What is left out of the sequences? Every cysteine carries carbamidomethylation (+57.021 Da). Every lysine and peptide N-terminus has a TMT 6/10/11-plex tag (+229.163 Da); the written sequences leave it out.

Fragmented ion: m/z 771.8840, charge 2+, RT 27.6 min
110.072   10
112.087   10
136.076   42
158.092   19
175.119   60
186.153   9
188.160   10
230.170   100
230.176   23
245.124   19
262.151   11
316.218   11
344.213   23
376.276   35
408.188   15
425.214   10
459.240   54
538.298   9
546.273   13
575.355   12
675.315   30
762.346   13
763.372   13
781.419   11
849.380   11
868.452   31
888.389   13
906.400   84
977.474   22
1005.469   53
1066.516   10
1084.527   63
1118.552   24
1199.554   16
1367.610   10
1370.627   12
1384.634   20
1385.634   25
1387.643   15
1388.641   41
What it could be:
- NDSESSGVLYSR (confidence 0.99)
Elemental formula: C61[13C]4H104N17[15N]O25 | Calculated mass: 1541.7525 Da | Matched intensity: 78% | Bonds covered: 11 of 11 | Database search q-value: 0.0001 | Order not fixed by the main ion series: none
Explained peaks:
175.119  y1
262.151  y2
425.214  y3
538.298  y4
781.419  y7
868.452  y8
1084.527  y10
1199.554  y11
344.213  b1
459.240  b2
546.273  b3
675.315  b4
762.346  b5
849.380  b6
906.400  b7
1005.469  b8
1118.552  b9
158.092  y1-NH3
245.124  y2-NH3
408.188  y3-NH3
1066.516  y10-H2O
888.389  b7-H2O
316.218  a1
977.474  a8
763.372  prec-NH3 2+
112.087  R-NH3 immonium
136.076  Y immonium
230.170  cleaved tag

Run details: The analysed material came from Homo sapiens. Sample conditions: run type: fraction series; material: cells; fraction: 1. Enzyme: trypsin. The measurements used Q Exactive HF as the mass spectrometer and HCD for fragmentation.